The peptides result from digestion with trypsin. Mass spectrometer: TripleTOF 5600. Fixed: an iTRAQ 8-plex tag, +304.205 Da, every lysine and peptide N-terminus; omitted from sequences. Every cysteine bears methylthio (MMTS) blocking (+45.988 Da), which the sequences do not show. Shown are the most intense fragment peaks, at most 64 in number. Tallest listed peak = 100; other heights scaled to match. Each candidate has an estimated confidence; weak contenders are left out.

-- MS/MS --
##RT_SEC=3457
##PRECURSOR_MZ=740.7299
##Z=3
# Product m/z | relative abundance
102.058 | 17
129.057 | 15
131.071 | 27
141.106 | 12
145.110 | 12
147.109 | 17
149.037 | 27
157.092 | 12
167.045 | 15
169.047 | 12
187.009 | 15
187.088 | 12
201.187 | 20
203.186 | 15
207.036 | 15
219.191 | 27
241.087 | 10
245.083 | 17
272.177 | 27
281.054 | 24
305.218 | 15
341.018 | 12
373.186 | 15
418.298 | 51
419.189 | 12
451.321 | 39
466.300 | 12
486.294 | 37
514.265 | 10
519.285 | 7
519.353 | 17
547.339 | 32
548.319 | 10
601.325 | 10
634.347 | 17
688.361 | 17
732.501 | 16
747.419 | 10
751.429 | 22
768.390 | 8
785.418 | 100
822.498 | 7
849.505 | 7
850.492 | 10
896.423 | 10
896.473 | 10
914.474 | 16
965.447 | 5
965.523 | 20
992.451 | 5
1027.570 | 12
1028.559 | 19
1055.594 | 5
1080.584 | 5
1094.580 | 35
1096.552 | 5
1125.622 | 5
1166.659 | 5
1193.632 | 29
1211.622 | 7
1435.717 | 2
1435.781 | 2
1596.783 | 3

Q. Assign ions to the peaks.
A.
ion	m/z
y2	272.18
y4	486.29
y5	601.33
y6	688.36
y7	785.42
y8	914.47
y9++	514.27
b1	418.30
b2	547.34
b4	751.43
b5	850.49
b6	965.52
b7	1094.58
b8	1193.63
b10	1435.78
y7-NH3	768.39
a2	519.35
a5	822.50
int(FGVD)	419.19

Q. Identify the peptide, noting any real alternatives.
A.
1. IEFGVDEVIEPSDTLPR, high